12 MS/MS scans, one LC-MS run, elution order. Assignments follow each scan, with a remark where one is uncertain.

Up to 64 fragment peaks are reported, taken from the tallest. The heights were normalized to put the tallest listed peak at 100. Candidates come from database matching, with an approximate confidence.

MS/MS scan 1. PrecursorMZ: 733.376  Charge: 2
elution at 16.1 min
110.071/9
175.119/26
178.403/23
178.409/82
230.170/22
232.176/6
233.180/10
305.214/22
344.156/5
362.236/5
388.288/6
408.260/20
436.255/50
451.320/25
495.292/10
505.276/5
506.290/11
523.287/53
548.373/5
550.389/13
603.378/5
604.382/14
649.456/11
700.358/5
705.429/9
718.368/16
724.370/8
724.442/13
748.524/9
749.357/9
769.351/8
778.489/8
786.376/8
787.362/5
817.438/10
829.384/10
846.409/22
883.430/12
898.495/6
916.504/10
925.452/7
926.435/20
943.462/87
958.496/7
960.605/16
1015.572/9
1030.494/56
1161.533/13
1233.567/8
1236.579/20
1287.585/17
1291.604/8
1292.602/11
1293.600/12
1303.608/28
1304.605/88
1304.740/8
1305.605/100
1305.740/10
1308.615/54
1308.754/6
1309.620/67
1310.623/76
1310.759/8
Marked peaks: y1 = 175.119, intact tag = 305.214, y3-NH3 = 344.156, a1 = 408.260, b1 = 436.255, a2 = 495.292, b2-H2O = 505.276, b2 = 523.287, parent-H2O++ = 724.370, y7 = 749.357, y8-NH3 = 829.384, y8 = 846.409, y9-H2O = 925.452, y9-NH3 = 926.435, y9 = 943.462, b7 = 958.496, y10 = 1030.494
Top hit: (+304.21)-MSPPPSGFGER 0.99
Modifications: a TMTpro tag on the N-terminus; Molecular formula: C58[13C]7H101N15[15N]2O19S; Explained intensity: 31%; Neutral mass: 1464.737 Da

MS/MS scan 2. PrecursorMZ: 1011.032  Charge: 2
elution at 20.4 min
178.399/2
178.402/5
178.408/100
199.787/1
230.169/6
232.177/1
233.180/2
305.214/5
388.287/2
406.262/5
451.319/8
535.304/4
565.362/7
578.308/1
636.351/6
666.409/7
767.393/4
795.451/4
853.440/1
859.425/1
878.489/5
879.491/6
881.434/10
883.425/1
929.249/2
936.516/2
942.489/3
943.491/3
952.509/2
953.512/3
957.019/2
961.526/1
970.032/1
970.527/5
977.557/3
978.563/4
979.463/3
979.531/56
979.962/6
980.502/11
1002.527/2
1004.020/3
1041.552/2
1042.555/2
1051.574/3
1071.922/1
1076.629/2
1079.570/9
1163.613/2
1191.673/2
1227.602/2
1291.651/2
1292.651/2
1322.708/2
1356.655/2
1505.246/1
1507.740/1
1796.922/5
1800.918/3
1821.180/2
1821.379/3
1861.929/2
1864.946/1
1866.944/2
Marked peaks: intact tag = 305.214, b1 = 406.262, y1 = 451.319, b2 = 535.304, y2 = 565.362, b3 = 636.351, y3 = 666.409, b4 = 767.393, y4 = 795.451, a5 = 853.440, y5-CH4SO = 878.489, y5-CH4SO 13C = 879.491, b5 = 881.434, y5 = 942.489, a6 = 952.509, y6-CH4SO = 977.557, y6-CH4SO 13C = 978.563, b6 = 980.502, y6 = 1041.552, y6 13C = 1042.555, a7 = 1051.574, y7-CH4SO = 1076.629, b7 = 1079.570, b9-CH4SO = 1291.651, b9-CH4SO 13C = 1292.651
Top hit: (+304.21)-TETMNVVM(+15.99)ETNK(+304.21) 0.99
Modifications: a TMTpro tag on the N-terminus, oxidation on M8 and a TMTpro tag on K12; Molecular formula: C72[13C]14H147N17[15N]4O29S2; Explained intensity: 32%; Neutral mass: 2020.049 Da

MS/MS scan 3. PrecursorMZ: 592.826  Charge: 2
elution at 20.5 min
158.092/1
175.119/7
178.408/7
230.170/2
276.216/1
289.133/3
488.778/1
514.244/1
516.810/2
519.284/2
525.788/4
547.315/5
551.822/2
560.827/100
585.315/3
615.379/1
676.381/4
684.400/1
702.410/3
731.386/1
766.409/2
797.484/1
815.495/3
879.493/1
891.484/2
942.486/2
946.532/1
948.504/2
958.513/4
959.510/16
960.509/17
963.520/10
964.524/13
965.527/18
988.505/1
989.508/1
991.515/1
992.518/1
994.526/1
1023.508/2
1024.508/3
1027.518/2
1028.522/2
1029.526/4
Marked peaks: y1-NH3 = 158.092, y1 = 175.119, y2-NH3 = 289.133, parent-CH4SO++ = 560.827, b4-CH4SO = 615.379, y6 = 676.381, b5-CH4SO = 702.410, b5 = 766.409, b6-CH4SO = 815.495, b6 = 879.493, b7-CH4SO = 946.532, b7-H2O = 992.518
Top hit: (+304.21)-GM(+15.99)GLSLMR 0.90
Modifications: a TMTpro tag on the N-terminus and oxidation on M2; Molecular formula: C43[13C]7H90N12[15N]2O14S2; Explained intensity: 49%; Neutral mass: 1183.637 Da

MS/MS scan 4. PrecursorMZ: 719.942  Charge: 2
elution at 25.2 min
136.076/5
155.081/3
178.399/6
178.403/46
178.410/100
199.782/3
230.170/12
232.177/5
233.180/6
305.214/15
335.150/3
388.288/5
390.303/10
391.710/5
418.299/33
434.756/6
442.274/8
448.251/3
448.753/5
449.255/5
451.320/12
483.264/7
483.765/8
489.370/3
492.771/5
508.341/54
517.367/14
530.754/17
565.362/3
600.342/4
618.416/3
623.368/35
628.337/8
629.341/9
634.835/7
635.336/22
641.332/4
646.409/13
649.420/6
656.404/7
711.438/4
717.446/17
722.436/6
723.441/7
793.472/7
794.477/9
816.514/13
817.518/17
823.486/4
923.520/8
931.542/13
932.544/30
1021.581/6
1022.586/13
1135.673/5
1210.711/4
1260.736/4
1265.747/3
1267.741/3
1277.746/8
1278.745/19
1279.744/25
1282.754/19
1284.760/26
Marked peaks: intact tag = 305.214, a1 = 390.303, b1 = 418.299, y1 = 451.320, a2 = 489.370, y2 = 508.341, b2 = 517.367, a3 = 618.416, y3 = 623.368, b3 = 646.409, b4 = 717.446, y4 = 722.436, y5 = 793.472, b5 = 816.514, b6 = 931.542, y7 = 1021.581
Top hit: (+304.21)-LVEAVDGK(+304.21) 0.80; else (+304.21)-IVEAVDGK(+304.21) 0.20
Leucine and isoleucine cannot be told apart here.
Neutral mass: 1437.869 Da

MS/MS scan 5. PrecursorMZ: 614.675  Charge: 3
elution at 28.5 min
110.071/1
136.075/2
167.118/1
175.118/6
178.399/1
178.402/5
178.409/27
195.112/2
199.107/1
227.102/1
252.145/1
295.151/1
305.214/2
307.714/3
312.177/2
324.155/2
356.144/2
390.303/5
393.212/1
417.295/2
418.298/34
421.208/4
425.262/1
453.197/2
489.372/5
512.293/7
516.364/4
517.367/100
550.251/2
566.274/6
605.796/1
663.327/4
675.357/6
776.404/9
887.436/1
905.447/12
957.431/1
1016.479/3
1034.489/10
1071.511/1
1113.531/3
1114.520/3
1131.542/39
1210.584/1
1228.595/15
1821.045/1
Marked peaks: Imm-H = 110.071, Imm-Y = 136.075, int. PP-CO = 167.118, y1 = 175.118, int. PP = 195.112, int. PE-CO = 199.107, int. PE = 227.102, y2-NH3 = 295.151, intact tag = 305.214, y2 = 312.177, int. PPE = 324.155, int. PEE = 356.144, a1 = 390.303, b1 = 418.298, int. PPPE = 421.208, y3 = 425.262, int. PPEE = 453.197, a2 = 489.372, y4 = 512.293, b2 = 517.367, int. PPPEE = 550.251, y9++ = 566.274, y10-H2O++ = 605.796, y11++ = 663.327, y5 = 675.357, y6 = 776.404, y7-H2O = 887.436, y7 = 905.447, y8-H2O = 1016.479, y8 = 1034.489, y9-H2O = 1113.531, y9-NH3 = 1114.520, y9 = 1131.542, y10-H2O = 1210.584, y10 = 1228.595
Top hit: (+304.21)-LVPPPEETYSLHR 0.99
Modifications: a TMTpro tag on the N-terminus; Molecular formula: C78[13C]7H133N19[15N]2O24; Explained intensity: 86%; Neutral mass: 1841.003 Da

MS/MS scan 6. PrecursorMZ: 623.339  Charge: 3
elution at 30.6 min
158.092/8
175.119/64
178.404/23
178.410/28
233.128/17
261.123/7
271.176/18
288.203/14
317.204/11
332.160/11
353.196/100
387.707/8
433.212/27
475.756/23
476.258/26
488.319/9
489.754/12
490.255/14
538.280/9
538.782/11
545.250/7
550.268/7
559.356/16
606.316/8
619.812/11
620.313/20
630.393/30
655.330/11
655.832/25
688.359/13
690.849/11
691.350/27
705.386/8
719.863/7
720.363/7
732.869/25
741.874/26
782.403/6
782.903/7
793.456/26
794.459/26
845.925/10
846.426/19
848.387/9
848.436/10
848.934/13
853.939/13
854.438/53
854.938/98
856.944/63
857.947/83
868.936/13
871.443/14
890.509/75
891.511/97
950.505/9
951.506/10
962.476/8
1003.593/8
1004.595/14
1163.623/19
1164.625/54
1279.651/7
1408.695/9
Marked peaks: y1-NH3 = 158.092, y1 = 175.119, y2-NH3 = 271.176, y2 = 288.203, int. PYA = 332.160, b3++ = 353.196, b4++ = 433.212, y4 = 488.319, b5++ = 489.754, b5++ 13C = 490.255, b6++ = 538.280, b6++ 13C = 538.782, y5 = 559.356, b7++ = 619.812, y6 = 630.393, b8++ = 655.330, b3-NH3 = 688.359, b9++ = 690.849, b3 = 705.386, y7 = 793.456, y7 13C = 794.459, b4-NH3 = 848.387, y8 = 890.509, y9 = 1003.593, y10 = 1163.623
Top hit: (+304.21)-REDC(+57.02)LPYAATVLR 0.99
Modifications: a TMTpro tag on the N-terminus and carbamidomethylation on C4; Molecular formula: C75[13C]7H135N21[15N]2O24S; Explained intensity: 38%; Neutral mass: 1866.995 Da

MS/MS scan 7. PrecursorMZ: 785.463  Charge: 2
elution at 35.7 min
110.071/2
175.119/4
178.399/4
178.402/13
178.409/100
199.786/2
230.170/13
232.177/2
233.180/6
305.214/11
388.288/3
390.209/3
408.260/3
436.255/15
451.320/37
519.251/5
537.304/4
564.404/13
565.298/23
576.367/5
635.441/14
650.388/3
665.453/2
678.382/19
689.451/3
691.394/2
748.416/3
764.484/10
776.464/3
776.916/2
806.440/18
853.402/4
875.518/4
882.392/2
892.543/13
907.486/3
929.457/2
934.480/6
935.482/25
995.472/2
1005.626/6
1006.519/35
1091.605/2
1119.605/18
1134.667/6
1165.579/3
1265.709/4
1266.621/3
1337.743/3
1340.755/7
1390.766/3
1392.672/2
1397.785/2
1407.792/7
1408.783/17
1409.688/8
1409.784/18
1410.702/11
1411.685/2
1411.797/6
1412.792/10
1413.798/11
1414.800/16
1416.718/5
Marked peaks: intact tag = 305.214, a1 = 408.260, b1 = 436.255, y1 = 451.320, a2 = 537.304, y2 = 564.404, b2 = 565.298, y3 = 635.441, a3 = 650.388, b3 = 678.382, y4 = 764.484, parent-H2O++ = 776.464, b4 = 806.440, y5-NH3 = 875.518, y5 = 892.543, a5 = 907.486, b5 = 935.482, y6 = 1005.626, b6 = 1006.519, a7 = 1091.605, b7 = 1119.605, y7 = 1134.667
Top hit: (+304.21)-MEIQEAIK(+304.21) 0.99
Modifications: a TMTpro tag on the N-terminus and a TMTpro tag on K8; Molecular formula: C57[13C]14H122N12[15N]4O20S; Explained intensity: 47%; Neutral mass: 1568.911 Da
Probable second peptide in the scan: (+304.21)-TGLLSFEESQR (2+, m/z 785.92): y1 = 175.119, y3 = 390.209, y4 = 519.251, b3 = 576.367, b4 = 689.451, y7 = 882.392, y10 = 1165.579

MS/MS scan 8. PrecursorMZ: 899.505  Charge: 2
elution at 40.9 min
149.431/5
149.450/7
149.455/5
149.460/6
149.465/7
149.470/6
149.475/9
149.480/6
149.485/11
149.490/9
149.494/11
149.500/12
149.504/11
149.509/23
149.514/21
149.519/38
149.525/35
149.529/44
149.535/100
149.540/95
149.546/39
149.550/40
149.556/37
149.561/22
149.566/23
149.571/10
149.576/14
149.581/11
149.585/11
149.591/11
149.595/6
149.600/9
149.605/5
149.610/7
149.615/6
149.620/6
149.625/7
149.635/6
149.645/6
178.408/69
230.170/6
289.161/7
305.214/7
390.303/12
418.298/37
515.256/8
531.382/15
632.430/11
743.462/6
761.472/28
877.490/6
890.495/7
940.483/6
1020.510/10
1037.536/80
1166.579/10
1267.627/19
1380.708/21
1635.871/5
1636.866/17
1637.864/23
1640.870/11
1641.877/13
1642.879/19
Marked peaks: intact tag = 305.214, a1 = 390.303, b1 = 418.298, b2 = 531.382, b3 = 632.430, b4-H2O = 743.462, b4 = 761.472, parent-H2O++ = 890.495, y6-NH3 = 1020.510, y6 = 1037.536, y7 = 1166.579, y8 = 1267.627, y9 = 1380.708
Top hit: (+304.21)-ILTEC(+57.02)PSQNK(+304.21) 0.55; else other 0.45
Neutral mass: 1796.995 Da

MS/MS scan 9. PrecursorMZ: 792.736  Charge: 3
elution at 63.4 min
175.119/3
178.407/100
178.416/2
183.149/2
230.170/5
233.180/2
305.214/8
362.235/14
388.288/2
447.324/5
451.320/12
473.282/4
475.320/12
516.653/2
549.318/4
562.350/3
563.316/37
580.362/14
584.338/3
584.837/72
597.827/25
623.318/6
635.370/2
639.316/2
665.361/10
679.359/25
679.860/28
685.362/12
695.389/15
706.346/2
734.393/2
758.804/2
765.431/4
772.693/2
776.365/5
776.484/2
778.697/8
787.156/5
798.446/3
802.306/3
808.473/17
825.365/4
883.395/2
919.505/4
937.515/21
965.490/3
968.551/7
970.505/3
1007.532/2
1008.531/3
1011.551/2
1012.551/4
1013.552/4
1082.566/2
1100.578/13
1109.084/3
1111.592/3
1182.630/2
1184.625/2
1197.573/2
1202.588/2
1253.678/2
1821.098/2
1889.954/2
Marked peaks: nothing assigned
Top hit: not identified
Neutral mass: 2375.186 Da

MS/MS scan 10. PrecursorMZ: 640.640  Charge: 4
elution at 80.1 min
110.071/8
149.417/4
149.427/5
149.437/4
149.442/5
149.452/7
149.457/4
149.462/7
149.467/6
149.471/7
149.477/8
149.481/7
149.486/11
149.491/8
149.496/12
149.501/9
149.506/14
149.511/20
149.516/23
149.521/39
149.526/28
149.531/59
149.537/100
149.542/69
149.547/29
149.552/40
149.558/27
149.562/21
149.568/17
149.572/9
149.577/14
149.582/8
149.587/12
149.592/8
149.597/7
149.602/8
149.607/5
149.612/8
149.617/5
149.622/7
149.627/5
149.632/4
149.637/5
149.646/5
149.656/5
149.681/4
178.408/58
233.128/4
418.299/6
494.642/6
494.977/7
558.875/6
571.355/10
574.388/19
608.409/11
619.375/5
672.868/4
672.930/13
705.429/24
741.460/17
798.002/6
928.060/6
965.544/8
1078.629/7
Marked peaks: Imm-H = 110.071, b1 = 418.299, y10+++ = 494.642, y10+++ 13C = 494.977, y7++ = 558.875, y5 = 571.355, b3 = 574.388, y8++ = 608.409, b9++ = 672.868, y9++ = 672.930, b4 = 705.429, y10++ = 741.460, y11++ = 798.002, y13++ = 928.060, b6 = 965.544, b7 = 1078.629
Top hit: (+304.21)-LVGMPYLHEVLK(+304.21)PVISR 0.99
Modifications: a TMTpro tag on the N-terminus and a TMTpro tag on K12; Molecular formula: C107[13C]14H201N25[15N]4O28S; Explained intensity: 17%; Neutral mass: 2558.531 Da

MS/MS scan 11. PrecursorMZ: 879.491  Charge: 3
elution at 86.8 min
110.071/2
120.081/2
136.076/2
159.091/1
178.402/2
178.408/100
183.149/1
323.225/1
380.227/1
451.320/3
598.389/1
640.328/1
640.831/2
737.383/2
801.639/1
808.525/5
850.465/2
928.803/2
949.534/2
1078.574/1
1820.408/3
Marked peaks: Imm-F = 120.081, Imm-Y = 136.076, y1 = 451.320, y2 = 598.389, b4 = 737.383, y4 = 808.525, b5 = 850.465, b6 = 949.534, b7 = 1078.574
Top hit: (+304.21)-M(+15.99)VADLVENSYSISVPIFK(+304.21) 0.90
Modifications: a TMTpro tag on the N-terminus, oxidation on M1 and a TMTpro tag on K18; Molecular formula: C108[13C]14H196N22[15N]4O35S; Explained intensity: 14%; Neutral mass: 2635.451 Da

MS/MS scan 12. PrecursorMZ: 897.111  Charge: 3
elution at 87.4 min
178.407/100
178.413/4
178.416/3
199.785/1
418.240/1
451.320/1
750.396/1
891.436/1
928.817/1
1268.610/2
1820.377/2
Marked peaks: nothing assigned
Top hit: no peptide assigned
Neutral mass: 2688.311 Da

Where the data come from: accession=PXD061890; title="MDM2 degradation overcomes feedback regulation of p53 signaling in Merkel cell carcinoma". In terms of species, the sample is from Homo sapiens. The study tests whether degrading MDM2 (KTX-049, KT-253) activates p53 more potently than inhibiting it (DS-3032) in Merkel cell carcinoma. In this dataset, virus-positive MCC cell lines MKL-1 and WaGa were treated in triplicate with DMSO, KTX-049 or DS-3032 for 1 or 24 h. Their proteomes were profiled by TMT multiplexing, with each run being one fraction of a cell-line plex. Digestion: trypsin. The instrument in this experiment was Orbitrap Fusion Lumos; ions were fragmented by HCD.